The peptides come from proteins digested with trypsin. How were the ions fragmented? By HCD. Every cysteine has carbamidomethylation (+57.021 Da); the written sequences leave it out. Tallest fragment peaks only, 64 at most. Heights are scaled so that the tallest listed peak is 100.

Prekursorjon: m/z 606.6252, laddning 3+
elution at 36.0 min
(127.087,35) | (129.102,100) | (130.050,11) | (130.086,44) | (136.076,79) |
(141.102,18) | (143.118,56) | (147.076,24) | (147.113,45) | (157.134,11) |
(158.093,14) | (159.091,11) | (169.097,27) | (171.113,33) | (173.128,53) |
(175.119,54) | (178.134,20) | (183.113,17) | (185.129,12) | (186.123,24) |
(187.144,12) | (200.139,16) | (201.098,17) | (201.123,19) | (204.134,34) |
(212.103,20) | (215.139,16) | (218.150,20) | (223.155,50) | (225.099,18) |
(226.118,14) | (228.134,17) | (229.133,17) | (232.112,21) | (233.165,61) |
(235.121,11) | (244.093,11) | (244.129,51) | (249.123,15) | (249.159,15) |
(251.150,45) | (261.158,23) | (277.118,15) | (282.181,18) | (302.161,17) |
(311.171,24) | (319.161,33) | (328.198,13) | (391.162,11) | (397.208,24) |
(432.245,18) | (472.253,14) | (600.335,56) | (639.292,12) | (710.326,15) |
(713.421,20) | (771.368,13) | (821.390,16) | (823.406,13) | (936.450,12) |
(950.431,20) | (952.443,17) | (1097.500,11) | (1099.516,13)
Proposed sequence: HLCVEAISHYGDFAAK
Reliability: very likely, 90%
Other candidates: none in contention
PTMs: only the fixed ones | Mass error: -1.6 ppm | Share of listed intensity explained: 30% | Bonds covered: 7 of 15 | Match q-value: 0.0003 | Stretches of unproven order: H1-L2, C3-E5, S8-H9, Y10-A14
Fragment assignments: y1-H2O = 129.102, y1-NH3 = 130.086, immonium Y = 136.076, y1 = 147.113, y2-H2O = 200.139, y2-NH3 = 201.123, y2 = 218.150, a2 = 223.155, b2 = 251.150, int(GDFA) = 391.162, b5 = 639.292, b6 = 710.326, y7 = 771.368, b7 = 823.406